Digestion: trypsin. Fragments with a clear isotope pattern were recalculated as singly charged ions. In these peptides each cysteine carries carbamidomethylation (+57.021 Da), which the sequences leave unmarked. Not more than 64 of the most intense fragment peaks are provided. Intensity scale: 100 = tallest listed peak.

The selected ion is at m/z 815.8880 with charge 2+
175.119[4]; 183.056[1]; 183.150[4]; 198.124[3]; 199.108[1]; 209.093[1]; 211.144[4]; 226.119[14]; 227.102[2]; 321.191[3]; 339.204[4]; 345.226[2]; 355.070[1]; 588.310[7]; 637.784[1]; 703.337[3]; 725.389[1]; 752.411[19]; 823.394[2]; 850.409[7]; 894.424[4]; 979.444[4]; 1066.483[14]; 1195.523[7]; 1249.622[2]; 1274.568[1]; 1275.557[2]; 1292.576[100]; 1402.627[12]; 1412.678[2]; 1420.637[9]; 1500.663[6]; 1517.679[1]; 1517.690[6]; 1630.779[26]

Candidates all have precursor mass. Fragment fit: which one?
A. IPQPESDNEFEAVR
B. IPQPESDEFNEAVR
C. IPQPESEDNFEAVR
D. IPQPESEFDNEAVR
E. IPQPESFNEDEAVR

Selected: D, IPQPESEFDNEAVR. Count the b and y ions that match: 10 for A, 11 for B, 11 for C, 13 for D and 10 for E.

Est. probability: 0.99
Ions assigned:
m/z 175.119: y1
m/z 345.226: y3
m/z 588.310: y5
m/z 703.337: y6
m/z 850.409: y7
m/z 979.444: y8
m/z 1066.483: y9
m/z 1195.523: y10
m/z 1292.576: y11
m/z 1420.637: y12
m/z 1517.690: y13
m/z 211.144: b2
m/z 339.204: b3
m/z 1274.568: y11-H2O
m/z 1275.557: y11-NH3
m/z 637.784: y11-H2O^2
m/z 1402.627: y12-H2O
m/z 1500.663: y13-NH3
m/z 321.191: b3-H2O
m/z 183.150: a2
m/z 1630.779: prec
m/z 198.124: internal PQ-CO
m/z 199.108: internal PE-CO
m/z 209.093: internal PE-H2O
m/z 226.119: internal PQ
m/z 227.102: internal PE